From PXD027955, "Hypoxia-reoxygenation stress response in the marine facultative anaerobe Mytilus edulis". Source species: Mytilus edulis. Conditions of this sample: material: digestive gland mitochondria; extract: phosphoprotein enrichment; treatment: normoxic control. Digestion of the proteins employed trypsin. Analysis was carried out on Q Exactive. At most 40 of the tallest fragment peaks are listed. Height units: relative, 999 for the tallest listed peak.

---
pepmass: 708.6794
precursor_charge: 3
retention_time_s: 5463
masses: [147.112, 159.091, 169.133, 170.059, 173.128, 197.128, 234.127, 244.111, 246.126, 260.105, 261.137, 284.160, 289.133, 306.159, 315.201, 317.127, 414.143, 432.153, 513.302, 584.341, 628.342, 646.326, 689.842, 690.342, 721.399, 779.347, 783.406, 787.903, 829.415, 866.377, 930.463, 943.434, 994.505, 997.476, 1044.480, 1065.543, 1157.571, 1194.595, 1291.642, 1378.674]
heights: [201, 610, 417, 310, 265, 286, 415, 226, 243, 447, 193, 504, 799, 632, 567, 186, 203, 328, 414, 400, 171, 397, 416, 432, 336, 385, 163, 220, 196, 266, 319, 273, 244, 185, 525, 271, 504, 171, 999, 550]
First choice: WFDTPVSPEAC[+57.0215]IHAPTPAK [99%]
PTMs: carbamidomethylation on C11; Monoisotopic mass: 2123.0146 Da; Explained intensity: 56%; Protein match: Haloacid dehalogenase-like hydrolase domain-containing 5 (MEDL_65606, A0A8S3VKH6); Location: 97-115; Order not shown by the fragments: W1-T4, P5-V6, C11-I12, P15-T16, P17-A18
Annotated peaks: 147.112 y1, 159.091 imm W, 169.133 int. PV-CO, 197.128 int. PV, 284.160 y6-NH3(2+), 306.159 a2, 315.201 y3, 513.302 y5, 584.341 y6, 646.326 y12(2+), 689.842 y13(2+), 690.342 y13(2+) M+1, 721.399 y7, 787.903 y15(2+), 829.415 y16-H2O(2+), 994.505 y9, 1065.543 y10, 1194.595 y11, 1291.642 y12, 1378.674 y13